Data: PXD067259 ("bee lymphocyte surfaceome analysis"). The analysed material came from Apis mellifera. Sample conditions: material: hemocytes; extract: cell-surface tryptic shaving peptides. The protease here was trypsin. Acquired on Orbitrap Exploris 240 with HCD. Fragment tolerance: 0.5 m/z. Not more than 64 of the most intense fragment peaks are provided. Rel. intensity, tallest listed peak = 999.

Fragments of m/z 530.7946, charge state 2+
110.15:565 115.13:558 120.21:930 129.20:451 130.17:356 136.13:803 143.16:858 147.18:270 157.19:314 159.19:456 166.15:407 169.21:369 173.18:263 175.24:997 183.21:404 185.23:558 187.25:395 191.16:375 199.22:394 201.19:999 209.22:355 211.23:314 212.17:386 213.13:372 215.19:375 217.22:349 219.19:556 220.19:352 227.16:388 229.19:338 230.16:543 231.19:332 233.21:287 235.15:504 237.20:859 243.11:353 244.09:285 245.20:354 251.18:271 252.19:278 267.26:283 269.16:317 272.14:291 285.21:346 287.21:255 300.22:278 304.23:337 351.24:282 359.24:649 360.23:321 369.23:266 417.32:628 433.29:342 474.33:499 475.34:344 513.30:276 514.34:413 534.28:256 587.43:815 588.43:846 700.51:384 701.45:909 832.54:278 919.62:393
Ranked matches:
1. AASMLIDAIR, 0.99
Modified residues: none; Formula: C45H81N13O14S; Error: -0.0 ppm; Intensity explained: 21%; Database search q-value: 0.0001; From protein: Pyruvate carboxylase (412876, A0A7M7H120); Protein positions: 769-778
Peak annotations:
| m/z | ion |
|---|---|
| 115.13 | a2+ |
| 143.16 | b2+ |
| 157.19 | y1-H2O+ |
| 175.24 | y1+ |
| 212.17 | b3-H2O+ |
| 230.16 | b3+ |
| 359.24 | y3+ |
| 474.33 | y4+ or b5+ |
| 587.43 | y5+ |
| 700.51 | y6+ |